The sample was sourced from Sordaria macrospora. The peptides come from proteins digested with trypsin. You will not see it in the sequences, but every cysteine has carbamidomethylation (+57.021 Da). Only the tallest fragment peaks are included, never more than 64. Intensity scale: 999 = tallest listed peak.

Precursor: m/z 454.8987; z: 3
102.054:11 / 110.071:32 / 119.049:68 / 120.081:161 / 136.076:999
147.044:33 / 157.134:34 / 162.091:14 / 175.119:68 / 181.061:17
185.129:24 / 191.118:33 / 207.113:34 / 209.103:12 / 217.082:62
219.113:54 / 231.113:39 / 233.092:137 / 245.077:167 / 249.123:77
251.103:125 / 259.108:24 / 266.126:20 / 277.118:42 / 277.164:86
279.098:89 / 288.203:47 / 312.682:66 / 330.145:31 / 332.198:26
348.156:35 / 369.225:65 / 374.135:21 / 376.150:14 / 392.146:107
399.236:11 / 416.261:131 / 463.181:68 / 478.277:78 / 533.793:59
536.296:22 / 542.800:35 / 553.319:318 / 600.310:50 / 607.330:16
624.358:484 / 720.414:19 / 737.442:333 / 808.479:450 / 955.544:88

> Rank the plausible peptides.
YDEFALAHQLR, almost certain

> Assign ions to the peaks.
- E immonium, 102.054
- H immonium, 110.071
- F immonium, 120.081
- Y immonium, 136.076
- AL-CO internal, 157.134
- y1, 175.119
- AL internal, 185.129
- FA-CO internal, 191.118
- AH internal, 209.103
- DE-CO internal, 217.082
- FA internal, 219.113
- DE internal, 245.077
- EF-CO internal, 249.123
- a2, 251.103
- EF-H2O internal, 259.108
- HQ internal, 266.126
- EF internal, 277.118
- y4^2+, 277.164
- b2, 279.098
- y2, 288.203
- y5^2+, 312.682
- EFA-H2O internal, 330.145
- FAL internal, 332.198
- EFA internal, 348.156
- y6^2+, 369.225
- DEF-H2O internal, 374.135
- DEF internal, 392.146
- y3-NH3, 399.236
- y3, 416.261
- DEFA internal, 463.181
- y8^2+, 478.277
- y9-H2O^2+, 533.793
- y4-NH3, 536.296
- y9^2+, 542.800
- y4, 553.319
- y10^2+, 600.310
- y5-NH3, 607.330
- y5, 624.358
- y6-NH3, 720.414
- y6, 737.442
- y7, 808.479
- y8, 955.544

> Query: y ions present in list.
y1, y2, y3, y4, y5, y6, y7, y8, y9 and y10.